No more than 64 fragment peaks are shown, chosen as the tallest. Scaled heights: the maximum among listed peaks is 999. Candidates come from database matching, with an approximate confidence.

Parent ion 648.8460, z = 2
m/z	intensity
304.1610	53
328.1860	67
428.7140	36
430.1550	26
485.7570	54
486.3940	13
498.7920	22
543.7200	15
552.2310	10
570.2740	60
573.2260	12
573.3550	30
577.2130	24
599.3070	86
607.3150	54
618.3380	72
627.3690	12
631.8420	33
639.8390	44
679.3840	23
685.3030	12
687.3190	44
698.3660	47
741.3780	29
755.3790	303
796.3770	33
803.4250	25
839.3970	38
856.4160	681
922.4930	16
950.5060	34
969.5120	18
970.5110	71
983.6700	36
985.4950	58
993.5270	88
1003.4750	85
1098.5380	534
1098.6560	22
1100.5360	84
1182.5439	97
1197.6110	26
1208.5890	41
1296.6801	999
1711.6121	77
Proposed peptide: VVEITGKHEER, probability 99%
PTMs: none; Molecular formula: C55H93N17O19; Calculated mass: 1295.6834 Da; Backbone bonds with an ion: 8 of 10; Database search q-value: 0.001; Source protein: Heat shock protein beta-1 (HSPB1, P04792); Position in protein: 117-127; Protein's organism: Homo sapiens; Measured neutral mass: 1295.677 Da; Specificity: one end was not made by the enzyme
Assigned peaks: 304.1610 is y2+; 328.1860 is b3+; 428.7140 is y7++; 570.2740 is y4+; 599.3070 is y10++; 639.8390 is prec-H2O++; 698.3660 is y5+; 755.3790 is y6+; 839.3970 is y7-NH3+; 856.4160 is y7+; 969.5120 is y8+; 993.5270 is b9+; 1098.5380 is y9+; 1197.6110 is y10+; 1296.6801 is prec+

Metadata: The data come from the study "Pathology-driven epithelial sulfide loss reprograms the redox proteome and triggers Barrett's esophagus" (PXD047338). The specimen is from Homo sapiens. Recorded for this sample: material: esophageal biopsy. Digested with trypsin. MS instrument: timsTOF Pro 2.